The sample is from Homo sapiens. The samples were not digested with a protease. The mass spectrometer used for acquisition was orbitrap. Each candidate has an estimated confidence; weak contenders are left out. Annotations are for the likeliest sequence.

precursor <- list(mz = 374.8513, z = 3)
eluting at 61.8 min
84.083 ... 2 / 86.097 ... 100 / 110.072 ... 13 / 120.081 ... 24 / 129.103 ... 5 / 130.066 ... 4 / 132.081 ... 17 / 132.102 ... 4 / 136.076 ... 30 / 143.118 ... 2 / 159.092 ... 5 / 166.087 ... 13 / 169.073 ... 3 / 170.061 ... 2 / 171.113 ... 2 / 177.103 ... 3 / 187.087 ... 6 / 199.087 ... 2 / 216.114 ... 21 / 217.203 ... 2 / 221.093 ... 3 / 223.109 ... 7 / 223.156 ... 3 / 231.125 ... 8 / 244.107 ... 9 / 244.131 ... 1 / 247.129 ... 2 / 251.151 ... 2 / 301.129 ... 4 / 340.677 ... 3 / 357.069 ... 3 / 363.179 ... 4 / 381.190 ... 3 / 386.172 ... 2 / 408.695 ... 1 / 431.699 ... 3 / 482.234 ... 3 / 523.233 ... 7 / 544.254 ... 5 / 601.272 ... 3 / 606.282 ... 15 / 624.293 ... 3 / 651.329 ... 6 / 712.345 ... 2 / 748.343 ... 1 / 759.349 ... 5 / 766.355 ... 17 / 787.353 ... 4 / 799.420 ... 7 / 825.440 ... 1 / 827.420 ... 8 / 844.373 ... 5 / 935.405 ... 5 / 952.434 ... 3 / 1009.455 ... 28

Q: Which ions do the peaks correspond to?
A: y1 (166.087) | y2 (223.109) | y3 (386.172) | y4 (523.233) | y5 (651.329) | y6 (766.355) | y7 (952.434) | y8 (1009.455) | b2 (171.113) | y6-H2O (748.343) | y7-NH3 (935.405) | a2 (143.118) | internal-GW-CO (216.114) | internal-YG (221.093) | internal-GW (244.107) | internal-DK (244.131) | internal-HY (301.129) | internal-DKH (381.190) | internal-DKHY (544.254) | immonium L/I (86.097) | immonium H (110.072) | immonium F (120.081) | immonium Y (136.076) | immonium W (159.092)

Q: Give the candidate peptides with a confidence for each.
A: IGWDKHYGF (near certain)